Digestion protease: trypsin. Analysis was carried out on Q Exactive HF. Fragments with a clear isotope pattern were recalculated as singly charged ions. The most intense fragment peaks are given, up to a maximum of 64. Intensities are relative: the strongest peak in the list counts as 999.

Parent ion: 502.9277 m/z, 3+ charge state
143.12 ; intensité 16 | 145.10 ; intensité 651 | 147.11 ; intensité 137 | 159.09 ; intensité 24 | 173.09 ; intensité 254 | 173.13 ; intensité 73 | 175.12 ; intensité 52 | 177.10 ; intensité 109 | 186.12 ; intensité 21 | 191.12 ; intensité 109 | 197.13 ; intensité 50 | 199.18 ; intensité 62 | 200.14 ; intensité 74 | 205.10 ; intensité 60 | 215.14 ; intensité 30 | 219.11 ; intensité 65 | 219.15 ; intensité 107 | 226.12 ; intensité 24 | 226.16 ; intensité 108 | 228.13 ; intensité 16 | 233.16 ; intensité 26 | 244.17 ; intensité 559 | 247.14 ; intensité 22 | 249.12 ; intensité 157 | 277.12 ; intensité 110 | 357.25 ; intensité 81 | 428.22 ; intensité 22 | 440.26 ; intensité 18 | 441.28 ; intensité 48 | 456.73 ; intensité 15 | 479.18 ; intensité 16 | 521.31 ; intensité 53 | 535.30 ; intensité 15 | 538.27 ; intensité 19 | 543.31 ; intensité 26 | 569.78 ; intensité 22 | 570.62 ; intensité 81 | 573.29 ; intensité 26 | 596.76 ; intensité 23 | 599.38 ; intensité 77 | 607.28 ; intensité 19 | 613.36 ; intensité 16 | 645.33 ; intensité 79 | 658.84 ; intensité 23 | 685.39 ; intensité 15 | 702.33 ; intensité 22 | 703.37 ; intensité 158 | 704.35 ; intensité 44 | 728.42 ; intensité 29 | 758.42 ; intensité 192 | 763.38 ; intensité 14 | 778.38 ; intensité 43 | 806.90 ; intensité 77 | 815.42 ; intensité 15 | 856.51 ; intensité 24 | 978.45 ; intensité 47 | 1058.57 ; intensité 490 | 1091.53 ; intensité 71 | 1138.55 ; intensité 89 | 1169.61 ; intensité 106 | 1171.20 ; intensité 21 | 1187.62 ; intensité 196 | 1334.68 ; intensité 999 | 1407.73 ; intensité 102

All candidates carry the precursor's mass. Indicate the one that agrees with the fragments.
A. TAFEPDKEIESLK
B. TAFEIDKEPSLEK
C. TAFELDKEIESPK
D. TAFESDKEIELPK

Candidate D. Matched b and y fragment ions: 6 for A, 6 for B, 7 for C and 11 for D.

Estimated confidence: high
Assigned peaks: 145.10 [a2]; 147.11 [y1]; 173.09 [b2]; 191.12 [int. AF-CO]; 219.11 [int. AF]; 226.16 [y2-H2O]; 244.17 [y2]; 249.12 [int. FE-CO]; 277.12 [int. FE]; 357.25 [y3]; 479.18 [int. FESD]; 599.38 [y5]; 658.84 [y11-H2O++]; 703.37 [y12++]; 728.42 [y6]; 856.51 [y7]; 1058.57 [y9]; 1169.61 [y10-H2O]; 1187.62 [y10]; 1334.68 [y11]